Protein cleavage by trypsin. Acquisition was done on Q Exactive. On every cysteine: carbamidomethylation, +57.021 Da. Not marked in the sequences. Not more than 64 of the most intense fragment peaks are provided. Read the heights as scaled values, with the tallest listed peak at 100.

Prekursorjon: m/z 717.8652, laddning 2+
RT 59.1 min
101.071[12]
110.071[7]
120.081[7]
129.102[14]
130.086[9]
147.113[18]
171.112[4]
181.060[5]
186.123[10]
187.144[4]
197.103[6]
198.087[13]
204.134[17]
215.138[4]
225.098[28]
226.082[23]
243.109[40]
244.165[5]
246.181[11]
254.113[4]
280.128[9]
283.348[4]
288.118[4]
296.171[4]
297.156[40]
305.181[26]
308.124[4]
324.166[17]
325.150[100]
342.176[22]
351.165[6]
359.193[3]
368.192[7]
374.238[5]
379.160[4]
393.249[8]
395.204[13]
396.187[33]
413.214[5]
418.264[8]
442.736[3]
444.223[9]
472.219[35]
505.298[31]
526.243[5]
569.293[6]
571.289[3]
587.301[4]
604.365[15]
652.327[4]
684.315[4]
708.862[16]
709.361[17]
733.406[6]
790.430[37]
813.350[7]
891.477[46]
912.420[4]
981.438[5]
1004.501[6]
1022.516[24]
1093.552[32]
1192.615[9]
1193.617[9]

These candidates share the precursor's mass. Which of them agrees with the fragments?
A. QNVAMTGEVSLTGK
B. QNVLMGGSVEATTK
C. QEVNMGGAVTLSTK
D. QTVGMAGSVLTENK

Final answer: A, QNVAMTGEVSLTGK. How many b and y ions match? 15 for A, 6 for B, 1 for C and 2 for D.

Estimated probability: 99%
Peak identities: 325.150: b3-NH3; 891.477: y9; 243.109: b2; 790.430: y8; 396.187: b4-NH3; 1093.552: y11; 505.298: y5; 225.098: b2-H2O; 305.181: y3; 1022.516: y10; 226.082: b2-NH3; 342.176: b3; 147.113: y1; 324.166: b3-H2O; 204.134: y2; 709.361: precursor-H2O^2 13C; 708.862: precursor-H2O^2; 604.365: y6; 129.102: y1-H2O; 395.204: b4-H2O; 101.071: a1; 186.123: y2-H2O; 130.086: y1-NH3; 1192.615: y12; 1193.617: y12 13C; 418.264: y4; 813.350: b8-H2O; 1004.501: y10-H2O; 733.406: y7; 413.214: b4; 526.243: b5-H2O; 215.138: internal LT; 912.420: b9-H2O; 187.144: internal LT-CO; 171.112: internal VA; 684.315: b7-H2O; 288.118: internal TGE; 359.193: internal SLTG